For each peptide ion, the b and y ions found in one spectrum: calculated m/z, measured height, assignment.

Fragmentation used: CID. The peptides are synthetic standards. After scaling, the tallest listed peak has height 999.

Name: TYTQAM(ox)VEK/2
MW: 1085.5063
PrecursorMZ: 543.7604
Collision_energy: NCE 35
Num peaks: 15
265.118 240 b2
276.155 20 y2
366.166 40 b3
375.224 40 y3
411.705 140 y7 2+
493.237 40 y8 2+
494.225 30 b4
522.259 60 y4
565.262 20 b5
593.296 140 y5
712.297 20 b6
721.355 140 y6
811.365 20 b7
822.403 999 y7
940.408 50 b8

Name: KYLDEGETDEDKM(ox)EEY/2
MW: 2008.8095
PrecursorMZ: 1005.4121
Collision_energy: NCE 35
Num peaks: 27
405.250 91 b3
520.277 484 b4
587.202 61 y4
649.319 242 b5
652.745 61 y10 2+
706.341 30 b6
715.297 272 y5
785.833 61 b13 2+
830.324 242 y6
835.383 272 b7
850.354 545 b14 2+
914.875 999 b15 2+
936.431 182 b8
941.365 333 y15 2+
959.366 242 y7
1051.458 605 b9
1074.393 151 y8
1175.441 182 y9
1180.500 333 b10
1295.527 605 b11
1304.484 30 y10
1361.505 333 y11
1423.622 394 b12
1490.547 454 y12
1605.574 91 y13
1718.659 91 y14
1881.722 61 y15

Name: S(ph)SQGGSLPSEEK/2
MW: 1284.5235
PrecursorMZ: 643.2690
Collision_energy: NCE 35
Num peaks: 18
255.038 10 b2
276.155 70 y2
383.096 10 b3
405.198 20 y3
440.118 20 b4
492.230 40 y4
516.254 110 y10 2+
559.770 20 y11 2+
584.171 30 b6
589.283 999 y5
697.255 40 b7
702.367 180 y6
789.399 90 y7
846.420 90 y8
903.442 160 y9
1010.383 30 b10
1031.500 40 y10
1139.425 30 b11